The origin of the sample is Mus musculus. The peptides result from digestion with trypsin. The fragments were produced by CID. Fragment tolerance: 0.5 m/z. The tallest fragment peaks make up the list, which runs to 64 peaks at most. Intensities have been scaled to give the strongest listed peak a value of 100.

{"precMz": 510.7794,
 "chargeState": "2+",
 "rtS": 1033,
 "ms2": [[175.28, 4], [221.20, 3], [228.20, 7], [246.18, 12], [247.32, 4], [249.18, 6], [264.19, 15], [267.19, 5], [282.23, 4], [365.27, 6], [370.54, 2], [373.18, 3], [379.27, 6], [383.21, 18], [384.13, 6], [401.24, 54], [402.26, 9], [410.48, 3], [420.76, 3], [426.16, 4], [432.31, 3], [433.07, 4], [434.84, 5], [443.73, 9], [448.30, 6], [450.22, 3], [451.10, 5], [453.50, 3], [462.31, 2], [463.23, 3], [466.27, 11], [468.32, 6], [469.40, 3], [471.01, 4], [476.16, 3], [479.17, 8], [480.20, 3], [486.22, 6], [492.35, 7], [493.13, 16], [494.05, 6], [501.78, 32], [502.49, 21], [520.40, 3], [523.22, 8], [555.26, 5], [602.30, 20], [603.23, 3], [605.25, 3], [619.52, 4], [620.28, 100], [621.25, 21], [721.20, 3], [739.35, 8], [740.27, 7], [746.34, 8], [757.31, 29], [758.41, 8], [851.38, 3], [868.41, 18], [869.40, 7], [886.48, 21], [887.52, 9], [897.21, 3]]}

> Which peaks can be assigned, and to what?
620.28 = y6 | 401.24 = b3 | 501.78 = parent-H2O(2+) | 757.31 = y7 | 621.25 = y6 isotope | 886.48 = y8 | 602.30 = y6-H2O | 383.21 = b3-H2O | 868.41 = b8 | 264.19 = b2 | 246.18 = b2-H2O | 466.27 = y4 | 887.52 = y8 isotope | 402.26 = b3 isotope | 443.73 = y8(2+) | 739.35 = b7 | 758.41 = y7 isotope | 523.22 = y5 | 448.30 = y4-H2O | 555.26 = b5 | 282.23 = y2 | 851.38 = b8-NH3 | 373.18 = a3

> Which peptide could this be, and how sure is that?
K[+6.0201]EHPGPSEK[+6.0201], firm

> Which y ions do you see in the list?
y2, y4, y5, y6, y7 and y8.

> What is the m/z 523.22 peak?
Peak m/z 523.22 -> y5: the last 5 residues (GPSEK), charge 1+.